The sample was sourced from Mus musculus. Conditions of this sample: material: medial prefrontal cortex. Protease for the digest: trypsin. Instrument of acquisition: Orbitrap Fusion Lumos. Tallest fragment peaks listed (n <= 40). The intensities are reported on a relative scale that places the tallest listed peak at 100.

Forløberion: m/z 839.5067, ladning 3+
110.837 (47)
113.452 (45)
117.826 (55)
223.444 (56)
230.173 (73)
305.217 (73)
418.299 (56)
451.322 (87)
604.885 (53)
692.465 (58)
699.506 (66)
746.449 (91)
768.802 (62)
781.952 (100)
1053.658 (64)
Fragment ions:
| m/z | ion |
|---|---|
| 305.217 | tag ion |
| 418.299 | b1+ |
| 451.322 | y1+ |
| 604.885 | b5++ |
| 692.465 | y3+ |
| 746.449 | b8++ |
| 781.952 | b9++ |
Proposed sequence: [TMTpro]-LK[TMTpro]ETQPGEAYVIQK[TMTpro] (90%)
Modified residues: a TMTpro tag on the N-terminus, a TMTpro tag on K2 and a TMTpro tag on K14
Formula: C96[13C]21H193N21[15N]6O32
Calculated mass: 2515.4832 Da
Source protein: Microtubule-associated protein 1B (Map1b, P14873)
Organism: Mus musculus
Order not fixed by the main ion series: K2-Q5, P6-E8, Y10-V11, I12-Q13